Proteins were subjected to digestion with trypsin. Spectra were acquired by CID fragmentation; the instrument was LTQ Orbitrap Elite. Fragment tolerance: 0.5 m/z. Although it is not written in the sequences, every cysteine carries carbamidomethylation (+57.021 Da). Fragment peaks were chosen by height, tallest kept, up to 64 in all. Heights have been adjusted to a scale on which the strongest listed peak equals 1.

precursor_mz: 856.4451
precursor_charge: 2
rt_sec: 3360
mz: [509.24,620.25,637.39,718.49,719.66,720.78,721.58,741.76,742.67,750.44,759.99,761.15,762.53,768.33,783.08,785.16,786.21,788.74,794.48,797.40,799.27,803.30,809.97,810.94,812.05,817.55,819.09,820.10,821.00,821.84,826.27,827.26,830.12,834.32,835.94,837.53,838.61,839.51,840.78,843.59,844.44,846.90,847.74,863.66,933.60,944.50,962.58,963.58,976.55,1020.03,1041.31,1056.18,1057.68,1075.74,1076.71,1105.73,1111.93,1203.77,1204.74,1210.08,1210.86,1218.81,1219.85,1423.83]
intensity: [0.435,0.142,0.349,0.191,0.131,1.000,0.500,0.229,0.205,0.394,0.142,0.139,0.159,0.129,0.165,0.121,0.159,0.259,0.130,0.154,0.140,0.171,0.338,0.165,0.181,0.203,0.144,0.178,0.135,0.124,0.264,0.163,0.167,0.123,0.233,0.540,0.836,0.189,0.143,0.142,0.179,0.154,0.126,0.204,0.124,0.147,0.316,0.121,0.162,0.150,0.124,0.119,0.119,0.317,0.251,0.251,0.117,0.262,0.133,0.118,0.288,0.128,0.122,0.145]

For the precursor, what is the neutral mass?
With 1.00728 as the proton mass, (m/z − 1.00728) × 2 = 1710.876 Da.

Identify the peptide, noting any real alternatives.
MGAYAIELLLQGYGGR
Confidence: 0.99

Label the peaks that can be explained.
y5 (509.24); y7 (750.44); y6 (637.39); b10 (1075.74); b9 (962.58); b11 (1203.77); b10 isotope (1076.71); y10 (1105.73); y8 (863.66); y9 (976.55); y14++ (762.53); b9-H2O (944.50); b13 (1423.83); b11 isotope (1204.74); y11 (1218.81); y11 isotope (1219.85); b9 isotope (963.58); b10-H2O (1057.68)